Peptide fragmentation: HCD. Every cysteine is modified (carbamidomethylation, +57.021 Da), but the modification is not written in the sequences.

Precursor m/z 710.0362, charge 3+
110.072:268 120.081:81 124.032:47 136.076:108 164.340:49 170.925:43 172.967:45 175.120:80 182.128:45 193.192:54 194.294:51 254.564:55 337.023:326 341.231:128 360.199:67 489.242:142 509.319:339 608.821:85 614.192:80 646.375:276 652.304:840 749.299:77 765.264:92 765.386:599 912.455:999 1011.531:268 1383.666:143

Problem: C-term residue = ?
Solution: Arginine, symbol R.

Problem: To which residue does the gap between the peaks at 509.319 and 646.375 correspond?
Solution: A gap of 137.056 fits histidine (H), residue mass 137.059.

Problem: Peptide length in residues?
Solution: Number of residues: 18.

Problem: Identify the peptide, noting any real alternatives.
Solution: RLAPAHVDEQVFLYENAR
Estimated probability: 0.99

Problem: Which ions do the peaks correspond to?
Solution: 175.120: y1 +R | 360.199: y3 +NA | 489.242: y4 +E | 652.304: y5 +Y | 765.386: y6 +L | 912.455: y7 +F | 1011.531: y8 +V | 1383.666: y11 +DEQ | 341.231: b3 +RLA | 509.319: b5 +PA | 646.375: b6 +H | 608.821: b11^2 | 110.072: imm. H | 120.081: imm. F | 136.076: imm. Y

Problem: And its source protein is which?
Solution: E3 SUMO-protein ligase ZBED1 (ZBED1, O96006), residues 635 to 652.